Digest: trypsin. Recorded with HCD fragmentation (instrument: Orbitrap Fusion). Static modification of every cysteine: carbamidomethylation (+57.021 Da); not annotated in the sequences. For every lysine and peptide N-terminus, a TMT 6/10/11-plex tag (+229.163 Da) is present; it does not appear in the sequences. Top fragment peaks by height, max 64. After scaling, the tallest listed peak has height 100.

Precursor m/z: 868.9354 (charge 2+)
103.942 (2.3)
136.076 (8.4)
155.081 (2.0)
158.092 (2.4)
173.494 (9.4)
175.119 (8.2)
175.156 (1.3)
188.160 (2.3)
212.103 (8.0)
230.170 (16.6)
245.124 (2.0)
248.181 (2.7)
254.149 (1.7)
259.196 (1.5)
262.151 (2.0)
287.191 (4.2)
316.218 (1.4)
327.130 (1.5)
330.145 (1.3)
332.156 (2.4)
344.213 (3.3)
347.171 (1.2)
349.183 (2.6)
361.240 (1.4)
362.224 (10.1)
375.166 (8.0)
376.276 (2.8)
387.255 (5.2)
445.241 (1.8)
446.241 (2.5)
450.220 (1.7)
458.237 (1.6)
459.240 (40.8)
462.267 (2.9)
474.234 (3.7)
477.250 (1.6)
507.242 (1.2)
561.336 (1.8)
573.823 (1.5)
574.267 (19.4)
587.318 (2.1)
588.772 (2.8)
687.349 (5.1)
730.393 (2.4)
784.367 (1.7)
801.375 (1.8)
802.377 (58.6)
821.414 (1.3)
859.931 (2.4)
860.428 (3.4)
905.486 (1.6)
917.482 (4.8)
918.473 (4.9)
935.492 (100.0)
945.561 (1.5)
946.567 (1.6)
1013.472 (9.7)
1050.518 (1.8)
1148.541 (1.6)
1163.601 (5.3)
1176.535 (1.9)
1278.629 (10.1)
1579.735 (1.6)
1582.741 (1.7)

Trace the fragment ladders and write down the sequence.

Given a precursor m/z of 868.9354 and a charge of 2+, the neutral mass equals 1735.856 Da.

y series read C-terminus first; origin at water plus a proton (19.018):
y1 175.119: +156.101 = R
y2 262.151: +87.032 = S
y3 349.183: +87.032 = S
y4 462.267: +113.084 = L/I
y5 561.336: +99.069 = V
y ion 935.492: +374.156 = a gap that this step does not resolve
y ion 1050.518: +115.026 = D
y ion 1163.601: +113.083 = L/I
y ion 1278.629: +115.028 = D
Whole peptide (MH+) minus the last y ion: 458.23 = a gap that could be D + N, after taking off the terminal +229.16

Start at 1.007 (a proton) and follow the b series from the N-terminus:
b1 287.191: +286.184 = G with the terminal +229.16
b2 344.213: +57.022 = G
b3 459.240: +115.027 = D
b4 574.267: +115.027 = D
b5 687.349: +113.082 = L/I
b6 802.377: +115.028 = D
b8 1013.472: +211.095 = a gap that could be N + P
b9 1176.535: +163.063 = Y

The steps fix GGDDLD[211.095 Da]YVLSSR, where a mass stands for residues that they leave open. L is written for L/I.

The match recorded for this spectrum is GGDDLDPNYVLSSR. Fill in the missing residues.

PN accounts for the 211.095 gap (calc. 211.096).
Whole peptide: calculated 1735.858 Da, measured 1735.856.

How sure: 99%
Peak labels: 935.49 [y8], 802.38 [b6], 459.24 [b3], 574.27 [b4], 230.17 [whole tag], 1278.63 [y11], 1013.47 [b8], 136.08 [Imm-Y], 175.12 [y1], 212.10 [internal PN], 375.17 [internal PNY], 1163.60 [y10], 687.35 [b5], 918.47 [y8-17], 917.48 [y8-18], 287.19 [b1], 474.23 [internal PNYV], 860.43 [precursor-17^2+], 344.21 [b2], 462.27 [y4], 349.18 [y3], 158.09 [y1-17], 332.16 [y3-17], 859.93 [precursor-18^2+], 587.32 [internal PNYVL], 245.12 [y2-17], 262.15 [y2], 1176.54 [b9], 561.34 [y5], 445.24 [y4-17], 1050.52 [y9], 784.37 [b6-18], 1148.54 [a9], 259.20 [a1], 327.13 [internal DPN], 316.22 [a2], 821.41 [y7-17]